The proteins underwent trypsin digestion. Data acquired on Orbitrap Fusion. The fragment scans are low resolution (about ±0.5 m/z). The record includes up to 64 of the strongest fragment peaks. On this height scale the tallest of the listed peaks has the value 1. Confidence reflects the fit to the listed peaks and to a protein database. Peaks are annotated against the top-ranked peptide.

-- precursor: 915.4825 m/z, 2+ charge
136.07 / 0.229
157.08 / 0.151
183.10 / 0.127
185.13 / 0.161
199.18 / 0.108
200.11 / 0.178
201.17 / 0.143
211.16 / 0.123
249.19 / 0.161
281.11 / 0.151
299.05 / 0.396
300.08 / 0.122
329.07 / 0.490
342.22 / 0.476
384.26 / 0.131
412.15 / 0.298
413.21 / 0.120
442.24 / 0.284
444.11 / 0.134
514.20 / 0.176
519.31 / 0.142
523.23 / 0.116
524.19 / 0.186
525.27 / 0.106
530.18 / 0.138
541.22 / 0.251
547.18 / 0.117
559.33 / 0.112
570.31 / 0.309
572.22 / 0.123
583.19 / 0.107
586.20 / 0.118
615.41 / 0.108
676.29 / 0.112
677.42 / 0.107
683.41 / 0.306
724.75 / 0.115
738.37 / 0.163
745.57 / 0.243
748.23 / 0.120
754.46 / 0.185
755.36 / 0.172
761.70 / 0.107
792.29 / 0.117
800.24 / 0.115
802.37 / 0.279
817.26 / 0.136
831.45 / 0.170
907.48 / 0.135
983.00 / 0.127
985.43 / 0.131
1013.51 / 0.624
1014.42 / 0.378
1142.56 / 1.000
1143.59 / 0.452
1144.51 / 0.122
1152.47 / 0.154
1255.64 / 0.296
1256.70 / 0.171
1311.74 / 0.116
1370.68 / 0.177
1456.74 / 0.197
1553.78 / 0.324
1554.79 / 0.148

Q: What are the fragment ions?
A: 329.07 = y3 +PGR; 442.24 = y4 +L; 570.31 = y5 +Q; 683.41 = y6 +I; 754.46 = y7 +A; 1013.51 = y9 +VC[Carbamidomethyl]; 1142.56 = y10 +E; 1255.64 = y11 +I; 1456.74 = y13 +SN; 1553.78 = y14 +P; 817.26 = b7; 157.08 = y1-H2O; 1370.68 = b12-H2O; 249.19 = a2; 547.18 = a5; 1014.42 = y9 isotope; 1143.59 = y10 isotope; 1256.70 = y11 isotope; 1554.79 = y14 isotope

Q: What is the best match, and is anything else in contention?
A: YLPSNIEVC[Carbamidomethyl]AIQLPGR (99%)

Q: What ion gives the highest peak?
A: The signal at m/z 1142.56 corresponds to y10, namely the last 10 residues (EVCAIQLPGR), charge 1+.

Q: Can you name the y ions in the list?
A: y3, y4, y5, y6, y7, y9, y10, y11, y13 and y14.

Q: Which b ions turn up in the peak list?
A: b7.